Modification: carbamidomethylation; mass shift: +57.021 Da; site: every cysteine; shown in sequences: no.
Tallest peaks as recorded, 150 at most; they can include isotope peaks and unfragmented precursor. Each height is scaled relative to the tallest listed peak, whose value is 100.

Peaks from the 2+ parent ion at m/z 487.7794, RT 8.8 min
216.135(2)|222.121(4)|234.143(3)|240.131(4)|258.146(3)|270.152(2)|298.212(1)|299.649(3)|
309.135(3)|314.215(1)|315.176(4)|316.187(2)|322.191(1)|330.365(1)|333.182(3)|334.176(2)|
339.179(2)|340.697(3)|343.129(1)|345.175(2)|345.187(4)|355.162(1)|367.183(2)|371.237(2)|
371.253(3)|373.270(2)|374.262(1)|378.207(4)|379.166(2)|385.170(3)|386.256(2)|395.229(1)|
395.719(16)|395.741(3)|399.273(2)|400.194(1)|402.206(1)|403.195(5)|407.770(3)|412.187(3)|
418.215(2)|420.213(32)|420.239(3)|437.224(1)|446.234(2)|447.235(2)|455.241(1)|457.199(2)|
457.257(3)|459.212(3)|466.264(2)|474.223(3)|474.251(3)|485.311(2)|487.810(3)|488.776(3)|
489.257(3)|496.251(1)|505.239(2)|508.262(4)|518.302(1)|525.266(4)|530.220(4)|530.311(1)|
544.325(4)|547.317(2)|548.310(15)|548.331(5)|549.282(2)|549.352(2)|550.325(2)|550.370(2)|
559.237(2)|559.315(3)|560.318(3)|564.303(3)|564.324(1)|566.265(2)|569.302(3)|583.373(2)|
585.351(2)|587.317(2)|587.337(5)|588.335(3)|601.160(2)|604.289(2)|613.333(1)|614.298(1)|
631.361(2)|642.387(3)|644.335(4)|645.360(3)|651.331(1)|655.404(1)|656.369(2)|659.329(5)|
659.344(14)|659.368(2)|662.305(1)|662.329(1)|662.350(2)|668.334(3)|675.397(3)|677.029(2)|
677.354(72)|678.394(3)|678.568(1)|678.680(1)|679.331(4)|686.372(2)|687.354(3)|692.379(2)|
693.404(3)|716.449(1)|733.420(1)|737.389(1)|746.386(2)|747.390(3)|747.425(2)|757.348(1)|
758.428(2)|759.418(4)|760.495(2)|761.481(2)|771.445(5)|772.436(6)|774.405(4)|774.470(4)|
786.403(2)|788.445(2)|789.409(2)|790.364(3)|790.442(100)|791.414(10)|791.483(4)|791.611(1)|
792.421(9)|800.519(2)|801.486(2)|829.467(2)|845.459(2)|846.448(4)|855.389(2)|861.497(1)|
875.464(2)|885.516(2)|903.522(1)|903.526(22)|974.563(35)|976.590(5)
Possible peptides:
* AILEKSEGK [0.99]
PTMs: none
Intensity explained: 51%
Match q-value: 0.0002
Measured neutral mass: 973.544 Da
Order not fixed by the main ion series: G8-K9
What each peak is: 790.442: y7, 677.354: y6, 974.563: precursor, 420.213: y4, 903.526: y8, 395.719: y7(2+), 548.310: y5, 659.344: y6-18, 772.436: y7-18, 771.445: b7, 258.146: int EK, 474.223: int EKSE, 333.182: y3, 642.387: b6, 339.179: y6(2+), 216.135: int KS, 885.516: y8-18, 298.212: b3, 402.206: y4-18

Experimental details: Sample organism: Arabidopsis thaliana. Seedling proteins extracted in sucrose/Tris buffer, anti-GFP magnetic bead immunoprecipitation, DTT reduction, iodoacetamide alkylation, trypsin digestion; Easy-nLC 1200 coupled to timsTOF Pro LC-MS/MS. Sample details: material: seedlings; time: 10 days; extract: anti-GFP immunoprecipitation. Protease used: trypsin. Mass spectrometer: timsTOF Pro. Fragmentation method: CID.